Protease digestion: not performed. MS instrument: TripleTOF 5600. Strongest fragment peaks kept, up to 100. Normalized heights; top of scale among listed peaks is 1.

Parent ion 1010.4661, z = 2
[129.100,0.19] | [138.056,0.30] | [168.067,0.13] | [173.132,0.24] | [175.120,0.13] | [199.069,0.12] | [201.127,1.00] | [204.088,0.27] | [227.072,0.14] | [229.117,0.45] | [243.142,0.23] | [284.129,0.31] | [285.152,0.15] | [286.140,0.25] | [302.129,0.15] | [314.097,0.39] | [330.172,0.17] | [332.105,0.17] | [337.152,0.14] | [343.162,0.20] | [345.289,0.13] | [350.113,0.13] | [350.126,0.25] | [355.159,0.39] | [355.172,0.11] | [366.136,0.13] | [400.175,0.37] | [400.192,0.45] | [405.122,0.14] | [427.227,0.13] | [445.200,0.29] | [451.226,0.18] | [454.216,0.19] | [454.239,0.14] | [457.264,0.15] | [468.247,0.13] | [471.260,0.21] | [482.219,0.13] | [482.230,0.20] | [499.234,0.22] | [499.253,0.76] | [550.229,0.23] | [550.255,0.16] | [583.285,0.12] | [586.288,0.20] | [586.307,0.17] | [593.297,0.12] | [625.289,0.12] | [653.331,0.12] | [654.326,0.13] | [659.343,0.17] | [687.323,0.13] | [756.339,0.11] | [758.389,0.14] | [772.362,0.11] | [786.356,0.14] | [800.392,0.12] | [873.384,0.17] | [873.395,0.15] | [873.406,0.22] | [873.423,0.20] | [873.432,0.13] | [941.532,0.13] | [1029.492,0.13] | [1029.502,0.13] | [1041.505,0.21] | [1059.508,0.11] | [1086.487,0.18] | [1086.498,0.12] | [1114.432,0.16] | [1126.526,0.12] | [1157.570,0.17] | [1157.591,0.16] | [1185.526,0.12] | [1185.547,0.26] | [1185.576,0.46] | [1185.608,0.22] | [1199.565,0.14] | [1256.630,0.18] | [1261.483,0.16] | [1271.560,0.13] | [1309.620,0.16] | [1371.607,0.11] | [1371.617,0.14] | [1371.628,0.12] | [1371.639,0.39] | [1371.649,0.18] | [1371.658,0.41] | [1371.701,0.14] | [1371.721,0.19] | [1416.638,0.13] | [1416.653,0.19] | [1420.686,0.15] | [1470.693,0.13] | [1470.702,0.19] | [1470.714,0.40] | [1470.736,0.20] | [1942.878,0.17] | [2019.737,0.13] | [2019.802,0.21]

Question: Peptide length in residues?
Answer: 20 amino acid residues.

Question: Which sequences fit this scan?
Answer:
1. DLGNVTADKDGVADVSIEDS (99%)

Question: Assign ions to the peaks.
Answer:
350.113: y3
550.229: y5
229.117: b2
286.140: b3
400.175: b4
499.253: b5
786.356: b8
1029.492: b10
1086.498: b11
1185.576: b12
593.297: b12++
1256.630: b13
1371.639: b14
1470.702: b15
332.105: y3-H2O
445.200: y4-H2O
482.230: b5-NH3
653.331: b7-H2O
201.127: a2
1157.570: a12
343.162: int(DGVA)

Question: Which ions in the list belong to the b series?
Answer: b2, b3, b4, b5, b8, b10, b11, b12, b13, b14 and b15.

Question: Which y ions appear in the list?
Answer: y3 and y5.

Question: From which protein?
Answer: Superoxide dismutase [Cu-Zn] (SOD1, P00441), residues 84 to 103.